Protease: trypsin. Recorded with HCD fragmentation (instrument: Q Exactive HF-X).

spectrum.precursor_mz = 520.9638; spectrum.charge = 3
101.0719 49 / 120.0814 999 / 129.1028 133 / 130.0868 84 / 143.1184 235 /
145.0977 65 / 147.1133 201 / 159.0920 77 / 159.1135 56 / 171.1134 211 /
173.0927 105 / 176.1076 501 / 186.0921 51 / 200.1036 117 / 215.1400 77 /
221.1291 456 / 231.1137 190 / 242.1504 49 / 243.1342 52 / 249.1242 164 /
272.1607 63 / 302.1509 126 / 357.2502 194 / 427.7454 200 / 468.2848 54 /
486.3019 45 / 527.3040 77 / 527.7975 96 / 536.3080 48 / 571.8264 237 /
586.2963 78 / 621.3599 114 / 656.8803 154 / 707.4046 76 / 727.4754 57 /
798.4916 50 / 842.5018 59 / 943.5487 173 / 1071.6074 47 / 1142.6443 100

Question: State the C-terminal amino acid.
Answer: That is lysine (K).

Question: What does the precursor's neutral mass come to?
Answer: The m/z less the proton mass (1.00728), all multiplied by 3, is 1559.870 Da.

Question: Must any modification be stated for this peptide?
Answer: None.

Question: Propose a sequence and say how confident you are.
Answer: FTAVAQTDLKEPLK
Probability correct: 99%

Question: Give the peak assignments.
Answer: [(120.0814, "Imm-F"), (221.1291, "a2"), (571.8264, "y10 2+"), (143.1184, "int(AV-CO)"), (171.1134, "int(AV)"), (147.1133, "y1"), (357.2502, "y3"), (231.1137, "b2-H2O"), (943.5487, "y8"), (249.1242, "b2"), (656.8803, "y12 2+"), (129.1028, "y1-H2O"), (302.1509, "b3-H2O"), (200.1036, "int(AQ)"), (621.3599, "y11 2+"), (173.0927, "int(TA)"), (1142.6443, "y10"), (527.7975, "y9-NH3 2+"), (130.0868, "y1-NH3"), (527.3040, "y9-H2O 2+"), (707.4046, "y13 2+"), (145.0977, "int(TA-CO)"), (272.1607, "int(TAV)"), (842.5018, "y7"), (727.4754, "y6"), (468.2848, "y4-H2O"), (242.1504, "int(AVA)"), (101.0719, "Imm-Q"), (536.3080, "y9 2+"), (1071.6074, "y9")]